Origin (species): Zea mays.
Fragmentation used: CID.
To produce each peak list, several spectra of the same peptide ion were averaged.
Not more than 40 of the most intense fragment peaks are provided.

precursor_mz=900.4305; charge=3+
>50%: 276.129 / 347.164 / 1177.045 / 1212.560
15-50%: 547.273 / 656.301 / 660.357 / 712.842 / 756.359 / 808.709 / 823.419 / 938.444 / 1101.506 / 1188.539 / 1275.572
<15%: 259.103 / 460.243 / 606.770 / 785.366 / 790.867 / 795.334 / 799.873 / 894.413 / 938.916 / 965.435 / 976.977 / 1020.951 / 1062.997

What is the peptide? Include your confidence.
FQAPMGDGTHVAVLSSYDYISQGQK 0.99

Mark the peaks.
460.243 is y4, 547.273 is y5, 660.357 is y6, 823.419 is y7, 938.444 is y8, 1101.506 is y9, 1188.539 is y10, 1275.572 is y11, 976.977 is y18++, 1062.997 is y20++, 1177.045 is y22++, 808.709 is y23+++, 276.129 is b2, 347.164 is b3, 606.770 is b12++, 656.301 is b13++, 712.842 is b14++, 756.359 is b15++, 799.873 is b16++, 938.916 is b18++, 259.103 is b2-NH3, 790.867 is b16-H2O++, 894.413 is precursor-H2O+++